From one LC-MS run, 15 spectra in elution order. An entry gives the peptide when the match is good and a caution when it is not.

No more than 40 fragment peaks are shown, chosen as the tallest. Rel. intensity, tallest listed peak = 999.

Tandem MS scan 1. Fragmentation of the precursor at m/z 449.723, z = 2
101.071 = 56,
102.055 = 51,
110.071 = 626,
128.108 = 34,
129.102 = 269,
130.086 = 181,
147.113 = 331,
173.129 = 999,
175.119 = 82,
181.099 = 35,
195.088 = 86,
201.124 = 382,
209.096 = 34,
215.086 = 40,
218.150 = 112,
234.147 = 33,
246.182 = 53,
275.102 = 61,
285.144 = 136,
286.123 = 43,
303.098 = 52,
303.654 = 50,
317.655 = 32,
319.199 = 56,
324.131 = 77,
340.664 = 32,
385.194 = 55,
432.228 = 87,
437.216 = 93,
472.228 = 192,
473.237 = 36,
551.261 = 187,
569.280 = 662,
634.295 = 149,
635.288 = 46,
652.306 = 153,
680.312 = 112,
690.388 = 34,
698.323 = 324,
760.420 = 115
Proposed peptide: TVEPSGH[Oxidation]R (75%)
Assignments: 102.06 [imm E], 110.07 [imm H], 173.13 [a2+], 175.12 [y1+], 201.12 [b2+], 285.14 [y5++], 340.66 [y6-H2O++], 385.19 [y3+], 472.23 [y4+], 569.28 [y5+], 680.31 [y6-H2O+], 698.32 [y6+]

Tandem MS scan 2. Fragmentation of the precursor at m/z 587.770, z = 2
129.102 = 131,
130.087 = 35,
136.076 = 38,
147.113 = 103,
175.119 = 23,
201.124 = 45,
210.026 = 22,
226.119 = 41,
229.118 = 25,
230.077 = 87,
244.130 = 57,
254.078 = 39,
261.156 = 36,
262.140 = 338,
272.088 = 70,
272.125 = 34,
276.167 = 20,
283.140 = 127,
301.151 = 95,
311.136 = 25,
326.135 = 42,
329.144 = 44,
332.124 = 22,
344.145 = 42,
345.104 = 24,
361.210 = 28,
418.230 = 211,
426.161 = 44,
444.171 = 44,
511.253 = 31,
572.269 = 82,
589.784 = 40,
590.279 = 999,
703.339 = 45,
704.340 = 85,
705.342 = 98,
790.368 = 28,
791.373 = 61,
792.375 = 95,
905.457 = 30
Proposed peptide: [Acetyl]-NDLSPNSETR (35%)
Assignments: 175.12 [y1+], 254.08 [b2-H2O+], 272.09 [b2+], 276.17 [y2+], 703.34 [y6+], 790.37 [y7+]

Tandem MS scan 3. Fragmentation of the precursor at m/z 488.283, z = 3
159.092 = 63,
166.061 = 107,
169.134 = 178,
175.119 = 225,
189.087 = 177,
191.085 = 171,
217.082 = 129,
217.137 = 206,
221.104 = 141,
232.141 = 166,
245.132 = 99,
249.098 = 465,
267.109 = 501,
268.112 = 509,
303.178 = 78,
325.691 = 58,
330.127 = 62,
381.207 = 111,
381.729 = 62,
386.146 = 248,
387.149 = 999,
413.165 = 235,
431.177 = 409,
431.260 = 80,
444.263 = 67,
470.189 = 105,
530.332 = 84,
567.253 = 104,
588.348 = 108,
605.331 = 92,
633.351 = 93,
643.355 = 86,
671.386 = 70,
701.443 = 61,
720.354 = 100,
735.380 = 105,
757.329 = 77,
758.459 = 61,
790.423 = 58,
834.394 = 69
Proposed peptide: IREPHQLAATVAR picked at isotope +1 (60%)
Assignments: 175.12 [y1+], 381.21 [b6++], 588.35 [y6+], 633.35 [b5+]

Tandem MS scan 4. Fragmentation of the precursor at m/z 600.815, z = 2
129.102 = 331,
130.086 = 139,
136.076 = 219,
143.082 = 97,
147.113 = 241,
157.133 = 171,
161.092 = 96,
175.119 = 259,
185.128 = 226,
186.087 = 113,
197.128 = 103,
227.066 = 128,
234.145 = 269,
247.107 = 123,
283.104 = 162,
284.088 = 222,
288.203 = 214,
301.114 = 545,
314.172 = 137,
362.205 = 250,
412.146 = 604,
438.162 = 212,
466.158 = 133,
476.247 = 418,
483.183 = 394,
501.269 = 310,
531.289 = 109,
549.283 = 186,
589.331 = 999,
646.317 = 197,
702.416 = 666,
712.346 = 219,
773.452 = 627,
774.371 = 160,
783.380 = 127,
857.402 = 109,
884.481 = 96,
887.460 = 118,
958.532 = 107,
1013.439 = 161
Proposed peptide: LAELQN[Deamidated]EVQR (90%)
Calculated mass: 1199.6146 Da
Assignments: 157.13 [a2+], 175.12 [y1+], 185.13 [b2+], 314.17 [b3+], 531.29 [y4+], 646.32 [y5+], 774.37 [y6+], 887.46 [y7+]

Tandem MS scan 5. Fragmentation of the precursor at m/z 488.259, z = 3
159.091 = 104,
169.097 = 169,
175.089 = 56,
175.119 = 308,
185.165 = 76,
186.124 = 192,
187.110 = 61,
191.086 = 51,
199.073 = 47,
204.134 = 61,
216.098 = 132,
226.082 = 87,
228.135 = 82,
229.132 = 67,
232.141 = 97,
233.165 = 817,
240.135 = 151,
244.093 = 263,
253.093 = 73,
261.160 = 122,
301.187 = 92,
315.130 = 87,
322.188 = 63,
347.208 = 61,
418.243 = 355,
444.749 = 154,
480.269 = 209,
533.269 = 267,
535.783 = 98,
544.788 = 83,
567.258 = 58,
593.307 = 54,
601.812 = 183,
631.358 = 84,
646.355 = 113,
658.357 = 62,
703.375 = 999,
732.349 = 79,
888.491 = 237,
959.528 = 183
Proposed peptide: FLNEAK[Carbamidomethyl]GLDATAR (75%)
Assignments: 175.12 [y1+], 216.10 [int NE-CO], 226.08 [int NE-H2O], 228.14 [int LN], 229.13 [y2-NH3+], 233.17 [a2+], 244.09 [int NE], 261.16 [b2+], 315.13 [int NEA], 347.21 [y3+], 418.24 [y4+], 444.75 [y8++], 480.27 [y9++], 533.27 [y5+], 535.78 [y10-H2O++], 544.79 [y10++], 601.81 [y11++], 646.36 [y6+], 658.36 [y12++], 703.38 [y7+], 888.49 [y8+], 959.53 [y9+]

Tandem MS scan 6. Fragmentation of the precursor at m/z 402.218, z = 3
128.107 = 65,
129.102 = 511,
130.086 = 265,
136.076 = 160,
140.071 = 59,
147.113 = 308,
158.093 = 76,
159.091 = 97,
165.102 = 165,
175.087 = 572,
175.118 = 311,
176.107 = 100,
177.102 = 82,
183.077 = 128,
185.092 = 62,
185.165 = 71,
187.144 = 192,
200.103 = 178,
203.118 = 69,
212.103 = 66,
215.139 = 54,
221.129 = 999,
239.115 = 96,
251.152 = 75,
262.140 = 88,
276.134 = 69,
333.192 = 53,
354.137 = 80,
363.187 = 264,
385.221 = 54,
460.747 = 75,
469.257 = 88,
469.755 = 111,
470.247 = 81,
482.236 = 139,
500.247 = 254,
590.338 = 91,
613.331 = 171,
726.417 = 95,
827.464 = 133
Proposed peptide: TFQTLLHTDK picked at isotope +1 (99%)
Calculated mass: 1202.6295 Da
Assignments: 129.10 [y1-H2O+], 130.09 [y1-NH3+], 147.11 [y1+], 187.14 [int TL-CO], 215.14 [int TL], 221.13 [a2+], 239.12 [int HT], 251.15 [int LH], 262.14 [y2+], 276.13 [int FQ], 363.19 [y3+], 469.26 [y8-H2O++], 469.76 [y8-NH3++], 482.24 [y4-H2O+], 500.25 [y4+], 613.33 [y5+], 726.42 [y6+], 827.46 [y7+]

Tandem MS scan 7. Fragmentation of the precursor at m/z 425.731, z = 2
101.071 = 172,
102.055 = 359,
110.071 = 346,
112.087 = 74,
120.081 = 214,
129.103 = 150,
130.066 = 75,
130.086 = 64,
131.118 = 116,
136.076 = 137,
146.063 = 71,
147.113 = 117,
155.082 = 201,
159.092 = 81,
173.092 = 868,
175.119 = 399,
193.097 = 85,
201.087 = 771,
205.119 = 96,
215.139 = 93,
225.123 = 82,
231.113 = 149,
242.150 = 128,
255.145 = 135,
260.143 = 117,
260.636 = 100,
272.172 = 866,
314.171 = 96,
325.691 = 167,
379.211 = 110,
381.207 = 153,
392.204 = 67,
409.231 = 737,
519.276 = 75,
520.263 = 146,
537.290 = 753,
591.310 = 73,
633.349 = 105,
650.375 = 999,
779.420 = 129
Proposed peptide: AELQHPR (99%)
Calculated mass: 849.4457 Da
Assignments: 101.07 [imm Q], 102.06 [imm E], 110.07 [imm H], 112.09 [imm R-NH3], 173.09 [a2+], 175.12 [y1+], 201.09 [b2+], 242.15 [int LQ], 255.15 [y2-NH3+], 260.64 [y4-NH3++], 272.17 [y2+], 314.17 [b3+], 325.69 [y5++], 379.21 [int LQH], 381.21 [y6-H2O++], 392.20 [y3-NH3+], 409.23 [y3+], 519.28 [y4-H2O+], 520.26 [y4-NH3+], 537.29 [y4+], 633.35 [y5-NH3+], 650.38 [y5+], 779.42 [y6+]

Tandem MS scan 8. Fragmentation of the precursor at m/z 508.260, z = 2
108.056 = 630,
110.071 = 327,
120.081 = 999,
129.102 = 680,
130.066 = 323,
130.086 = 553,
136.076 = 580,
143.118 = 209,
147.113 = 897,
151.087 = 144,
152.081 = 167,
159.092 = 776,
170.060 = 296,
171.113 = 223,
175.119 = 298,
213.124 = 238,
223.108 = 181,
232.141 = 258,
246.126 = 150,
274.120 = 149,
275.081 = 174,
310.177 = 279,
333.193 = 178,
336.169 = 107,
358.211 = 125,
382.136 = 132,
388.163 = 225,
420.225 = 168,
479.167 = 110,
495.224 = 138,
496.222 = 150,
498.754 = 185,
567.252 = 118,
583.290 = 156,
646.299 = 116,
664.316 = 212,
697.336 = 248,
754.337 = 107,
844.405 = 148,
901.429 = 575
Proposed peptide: LGFNC[Carbamidomethyl]IYK picked at isotope +1 (99%)
Calculated mass: 1013.5004 Da
Assignments: 120.08 [imm F], 129.10 [y1-H2O+], 130.09 [y1-NH3+], 136.08 [imm Y], 143.12 [a2+], 147.11 [y1+], 171.11 [b2+], 275.08 [int NC[Carbamidomethyl]], 310.18 [y2+], 388.16 [int NC[Carbamidomethyl]I], 498.75 [prec-H2O++], 583.29 [y4+], 697.34 [y5+], 844.41 [y6+], 901.43 [y7+]

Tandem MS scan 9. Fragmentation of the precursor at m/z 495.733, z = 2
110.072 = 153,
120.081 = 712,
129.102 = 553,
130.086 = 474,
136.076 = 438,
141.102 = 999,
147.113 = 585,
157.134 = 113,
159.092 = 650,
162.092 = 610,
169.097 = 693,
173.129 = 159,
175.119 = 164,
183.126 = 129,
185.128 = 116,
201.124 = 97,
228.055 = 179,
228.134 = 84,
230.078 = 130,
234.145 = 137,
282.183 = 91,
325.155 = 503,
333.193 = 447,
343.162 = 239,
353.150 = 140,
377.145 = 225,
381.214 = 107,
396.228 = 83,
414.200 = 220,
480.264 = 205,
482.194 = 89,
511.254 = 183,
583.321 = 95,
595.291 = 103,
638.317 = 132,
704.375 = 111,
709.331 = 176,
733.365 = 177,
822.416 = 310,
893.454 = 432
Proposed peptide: [Delta:H(2)C(2)]-YYEQFSK (85%)
Calculated mass: 989.4494 Da
Assignments: 120.08 [imm F], 129.10 [y1-H2O+], 130.09 [y1-NH3+], 136.08 [imm Y], 147.11 [y1+], 162.09 [a1+], 234.15 [y2+], 325.16 [a2+], 353.15 [b2+], 381.21 [y3+], 482.19 [b3+], 638.32 [y5+]

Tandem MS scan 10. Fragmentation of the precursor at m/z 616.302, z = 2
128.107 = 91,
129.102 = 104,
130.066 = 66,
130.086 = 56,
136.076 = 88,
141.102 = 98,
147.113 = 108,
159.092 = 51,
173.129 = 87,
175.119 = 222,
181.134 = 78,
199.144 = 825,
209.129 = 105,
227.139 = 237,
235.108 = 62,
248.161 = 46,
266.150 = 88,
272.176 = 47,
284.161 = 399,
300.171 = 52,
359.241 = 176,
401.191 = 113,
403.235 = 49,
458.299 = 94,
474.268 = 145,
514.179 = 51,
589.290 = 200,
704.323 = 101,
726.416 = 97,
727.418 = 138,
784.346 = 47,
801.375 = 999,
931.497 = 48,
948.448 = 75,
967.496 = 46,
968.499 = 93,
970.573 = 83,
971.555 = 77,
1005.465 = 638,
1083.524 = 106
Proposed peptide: [Acetyl]-AIGFPDDDAIR (80%)
Assignments: 175.12 [y1+], 199.14 [a2+], 209.13 [b2-H2O+], 227.14 [b2+], 266.15 [b3-H2O+], 284.16 [b3+], 359.24 [y3+], 401.19 [y7++], 474.27 [y4+], 514.18 [int PDDDA], 589.29 [y5+], 704.32 [y6+], 784.35 [y7-NH3+], 801.38 [y7+], 948.45 [y8+], 1005.47 [y9+]

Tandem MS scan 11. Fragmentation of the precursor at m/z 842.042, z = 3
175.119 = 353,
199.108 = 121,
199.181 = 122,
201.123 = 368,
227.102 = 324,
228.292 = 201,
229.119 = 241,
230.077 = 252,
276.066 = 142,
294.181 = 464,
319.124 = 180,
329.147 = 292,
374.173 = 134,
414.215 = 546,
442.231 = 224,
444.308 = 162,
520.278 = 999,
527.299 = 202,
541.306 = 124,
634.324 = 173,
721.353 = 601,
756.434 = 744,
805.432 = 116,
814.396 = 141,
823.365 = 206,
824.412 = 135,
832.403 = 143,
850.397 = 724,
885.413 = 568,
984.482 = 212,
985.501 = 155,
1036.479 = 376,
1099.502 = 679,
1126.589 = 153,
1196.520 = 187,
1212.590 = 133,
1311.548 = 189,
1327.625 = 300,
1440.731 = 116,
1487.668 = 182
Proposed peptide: YIHIGGDEVDLDC[Carbamidomethyl]WESNPEFK picked at isotope +1 (99%)
Calculated mass: 2522.1060 Da
Assignments: 199.11 [int PE-CO], 201.12 [int EV-CO], 227.10 [int PE], 229.12 [int EV], 230.08 [int GGD], 276.07 [int DC[Carbamidomethyl]], 294.18 [y2+], 374.17 [int PEF], 414.22 [b3+], 520.28 [y4+], 527.30 [b4+], 634.32 [y5+], 721.35 [y6+], 850.40 [y7+], 885.41 [b8+], 984.48 [b9+], 1036.48 [y8+], 1099.50 [b10+], 1196.52 [y9+], 1212.59 [b11+], 1311.55 [y10+], 1327.63 [b12+], 1487.67 [b13+]

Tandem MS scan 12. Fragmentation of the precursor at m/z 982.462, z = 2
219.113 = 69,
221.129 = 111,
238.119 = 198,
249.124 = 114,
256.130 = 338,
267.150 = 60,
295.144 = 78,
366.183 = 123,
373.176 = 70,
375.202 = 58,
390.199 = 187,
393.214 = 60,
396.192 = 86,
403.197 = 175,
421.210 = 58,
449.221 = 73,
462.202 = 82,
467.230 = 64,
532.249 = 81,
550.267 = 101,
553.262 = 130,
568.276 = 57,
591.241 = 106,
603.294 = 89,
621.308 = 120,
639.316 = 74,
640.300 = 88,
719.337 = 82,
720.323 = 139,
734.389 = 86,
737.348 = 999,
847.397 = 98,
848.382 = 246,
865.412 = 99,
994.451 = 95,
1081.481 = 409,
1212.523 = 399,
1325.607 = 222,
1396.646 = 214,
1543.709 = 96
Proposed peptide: ATTFFALMSEQPSYNEK (99%)
Calculated mass: 1962.9033 Da
Assignments: 219.11 [int FA], 221.13 [int TF-CO], 249.12 [int TF], 256.13 [b3-H2O+], 267.15 [int FF-CO], 295.14 [int FF], 366.18 [int FFA], 373.18 [y3-NH3+], 390.20 [y3+], 393.21 [a4+], 396.19 [int TFF], 403.20 [b4-H2O+], 421.21 [b4+], 462.20 [int PSYN], 467.23 [int TFFA], 550.27 [b5-H2O+], 553.26 [y4+], 568.28 [b5+], 591.24 [int PSYNE], 621.31 [b6-H2O+], 639.32 [b6+], 640.30 [y5+], 719.34 [y6-H2O+], 720.32 [y6-NH3+], 734.39 [b7-H2O+], 737.35 [y6+], 847.40 [y7-H2O+], 848.38 [y7-NH3+], 865.41 [y7+], 994.45 [y8+], 1081.48 [y9+], 1212.52 [y10+], 1325.61 [y11+], 1396.65 [y12+], 1543.71 [y13+]

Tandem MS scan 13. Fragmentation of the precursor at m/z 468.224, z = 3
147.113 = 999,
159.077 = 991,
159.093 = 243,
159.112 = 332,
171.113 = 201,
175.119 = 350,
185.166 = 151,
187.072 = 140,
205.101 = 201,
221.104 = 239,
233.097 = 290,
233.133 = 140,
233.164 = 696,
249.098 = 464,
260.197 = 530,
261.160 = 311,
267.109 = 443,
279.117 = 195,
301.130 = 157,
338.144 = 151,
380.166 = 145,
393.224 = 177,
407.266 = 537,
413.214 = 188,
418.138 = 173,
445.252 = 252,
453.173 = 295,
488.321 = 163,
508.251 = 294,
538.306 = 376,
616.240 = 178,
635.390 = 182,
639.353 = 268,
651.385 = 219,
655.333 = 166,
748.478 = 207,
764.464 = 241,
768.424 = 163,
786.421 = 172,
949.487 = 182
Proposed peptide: DAEHYFTMFLK picked at isotope +1 (99%)
Calculated mass: 1400.6435 Da
Assignments: 147.11 [y1+], 159.08 [a2+], 187.07 [b2+], 205.10 [int TM-CO], 233.10 [int TM], 233.16 [int FL-CO], 249.10 [int EH-H2O], 260.20 [y2+], 261.16 [int FL], 267.11 [int EH], 279.12 [int MF], 301.13 [int HY], 338.14 [int AEH], 380.17 [int FTM], 407.27 [y3+], 453.17 [b4+], 538.31 [y4+], 616.24 [b5+], 639.35 [y5+], 786.42 [y6+], 949.49 [y7+]

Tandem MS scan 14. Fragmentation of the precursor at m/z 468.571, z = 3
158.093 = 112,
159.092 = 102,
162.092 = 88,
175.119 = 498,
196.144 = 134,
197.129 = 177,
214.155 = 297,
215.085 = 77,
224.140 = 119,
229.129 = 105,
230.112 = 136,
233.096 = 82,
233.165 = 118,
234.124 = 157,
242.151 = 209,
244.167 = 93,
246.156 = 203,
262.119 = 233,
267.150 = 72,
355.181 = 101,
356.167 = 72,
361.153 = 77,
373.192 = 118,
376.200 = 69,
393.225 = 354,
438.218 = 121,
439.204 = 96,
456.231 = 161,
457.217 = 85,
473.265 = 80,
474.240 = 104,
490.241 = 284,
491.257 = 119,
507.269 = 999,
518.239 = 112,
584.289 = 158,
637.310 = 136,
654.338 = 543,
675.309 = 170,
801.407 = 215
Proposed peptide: QIMTQFFNFAR picked at isotope +1 (99%)
Calculated mass: 1401.6863 Da
Assignments: 158.09 [y1-NH3+], 175.12 [y1+], 214.16 [a2+], 215.09 [int MT-H2O], 224.14 [b2-H2O+], 229.13 [y2-NH3+], 230.11 [int TQ], 233.10 [int MT], 234.12 [int FN-CO], 242.15 [b2+], 246.16 [y2+], 262.12 [int FN], 355.18 [b3-H2O+], 356.17 [b3-NH3+], 361.15 [int MTQ], 373.19 [b3+], 376.20 [y3-NH3+], 393.23 [y3+], 456.23 [b4-H2O+], 457.22 [b4-NH3+], 474.24 [b4+], 490.24 [y4-NH3+], 507.27 [y4+], 584.29 [b5-H2O+], 637.31 [y5-NH3+], 654.34 [y5+], 801.41 [y6+]

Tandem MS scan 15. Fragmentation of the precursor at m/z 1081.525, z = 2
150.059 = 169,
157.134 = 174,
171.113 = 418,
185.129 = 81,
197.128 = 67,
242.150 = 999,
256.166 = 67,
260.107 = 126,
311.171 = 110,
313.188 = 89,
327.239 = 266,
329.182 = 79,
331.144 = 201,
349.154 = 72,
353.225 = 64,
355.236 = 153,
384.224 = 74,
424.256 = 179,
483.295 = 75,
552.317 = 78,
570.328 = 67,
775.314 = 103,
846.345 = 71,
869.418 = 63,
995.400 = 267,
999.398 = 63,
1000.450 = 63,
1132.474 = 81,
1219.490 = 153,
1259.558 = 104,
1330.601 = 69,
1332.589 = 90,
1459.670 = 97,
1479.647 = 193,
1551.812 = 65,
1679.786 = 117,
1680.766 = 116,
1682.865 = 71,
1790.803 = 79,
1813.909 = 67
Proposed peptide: VAAIQSIFISHPTGEMMQAM (99%)
Calculated mass: 2161.0370 Da
Assignments: 150.06 [y1+], 157.13 [int AI-CO], 171.11 [b2+], 185.13 [int AI], 242.15 [b3+], 256.17 [int AAI], 260.11 [int MQ], 311.17 [int IQS-H2O], 313.19 [int AIQ], 327.24 [a4+], 329.18 [int IQS], 331.14 [y3-H2O+], 349.15 [y3+], 355.24 [b4+], 384.22 [int AAIQ], 483.30 [b5+], 552.32 [b6-H2O+], 570.33 [b6+], 995.40 [y9+], 1132.47 [y10+], 1219.49 [y11+], 1332.59 [y12+], 1479.65 [y13+], 1551.81 [b15+], 1679.79 [y15+], 1682.87 [b16+], 1790.80 [y16-NH3+], 1813.91 [b17+]

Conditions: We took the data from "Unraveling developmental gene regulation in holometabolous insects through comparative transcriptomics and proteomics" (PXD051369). The sample originates from Bombyx mori. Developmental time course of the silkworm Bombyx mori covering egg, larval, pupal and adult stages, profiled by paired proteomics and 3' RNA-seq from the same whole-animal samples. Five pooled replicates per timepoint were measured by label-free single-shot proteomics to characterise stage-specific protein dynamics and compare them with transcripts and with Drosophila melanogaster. Sample details: material: whole animal; time: egg, freshly laid (white); stage: egg. Digestion protease: trypsin. Instrument: Orbitrap Exploris 480; fragmentation: HCD.